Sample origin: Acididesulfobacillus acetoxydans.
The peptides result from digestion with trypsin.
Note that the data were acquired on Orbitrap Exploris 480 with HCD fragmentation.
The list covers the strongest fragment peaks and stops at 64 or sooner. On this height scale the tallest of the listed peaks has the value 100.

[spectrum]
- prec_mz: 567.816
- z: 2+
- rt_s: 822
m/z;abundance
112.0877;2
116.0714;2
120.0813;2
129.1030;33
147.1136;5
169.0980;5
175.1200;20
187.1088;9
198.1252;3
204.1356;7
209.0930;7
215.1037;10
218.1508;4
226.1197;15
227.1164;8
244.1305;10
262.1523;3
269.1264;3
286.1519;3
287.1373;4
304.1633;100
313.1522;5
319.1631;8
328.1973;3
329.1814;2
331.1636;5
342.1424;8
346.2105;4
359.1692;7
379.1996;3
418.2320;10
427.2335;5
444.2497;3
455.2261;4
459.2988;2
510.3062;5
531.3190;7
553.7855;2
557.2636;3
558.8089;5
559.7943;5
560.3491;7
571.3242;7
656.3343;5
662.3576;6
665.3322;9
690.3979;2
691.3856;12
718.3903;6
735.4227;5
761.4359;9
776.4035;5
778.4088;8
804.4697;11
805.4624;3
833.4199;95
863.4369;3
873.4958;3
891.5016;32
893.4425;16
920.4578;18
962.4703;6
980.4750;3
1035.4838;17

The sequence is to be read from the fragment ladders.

The precursor ion at m/z 567.816 carries charge 2+, so its neutral mass is 1133.617 Da.

y-ion ladder, read starting at the C-terminus, from H2O plus a proton (19.018):
y1 147.1136: +128.0958 = K
y2 218.1508: +71.0372 = A
y3 346.2105: +128.0597 = Q
y4 459.2988: +113.0883 = L/I
y5 560.3491: +101.0503 = T
y6 691.3856: +131.0365 = M
y7 804.4697: +113.0841 = L/I
y8 891.5016: +87.0319 = S
What remains between the final y ion and the whole peptide (MH+)? 243.12 = possibly D + K, or R + S (order not shown)

b-ion ladder, read starting at the N-terminus, from a single proton (1.007):
b2 244.1305: +243.1232 = possibly D + K, or R + S (order not shown)
b3 331.1636: +87.0331 = S
b4 444.2497: +113.0861 = L/I

So far the sequence reads <243.1232>SLMTLQAK, with masses in place of the unread parts. Leu and Ile weigh the same, so both are written L.

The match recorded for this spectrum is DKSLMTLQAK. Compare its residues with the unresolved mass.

243.1232 = DK (calculated 243.122)
Its calculated mass is 1133.611 Da, and the precursor gives 1133.617.

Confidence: 99%
Fragment assignments: 147.1136 is y1, 218.1508 is y2, 346.2105 is y3, 459.2988 is y4, 560.3491 is y5, 691.3856 is y6, 804.4697 is y7, 891.5016 is y8, 510.3062 is y9²⁺, 244.1305 is b2, 331.1636 is b3, 444.2497 is b4, 129.1030 is y1-H2O, 328.1973 is y3-H2O, 329.1814 is y3-NH3, 873.4958 is y8-H2O, 226.1197 is b2-H2O, 313.1522 is b3-H2O, 558.8089 is precursor-H2O²⁺
Probable second peptide in the scan: SRDIVFDER (2+, m/z 568.79): 175.1200 is y1, 304.1633 is y2, 359.1692 is b3, 571.3242 is b5, 665.3322 is y5, 718.3903 is b6, 833.4199 is b7, 893.4425 is y7, 962.4703 is b8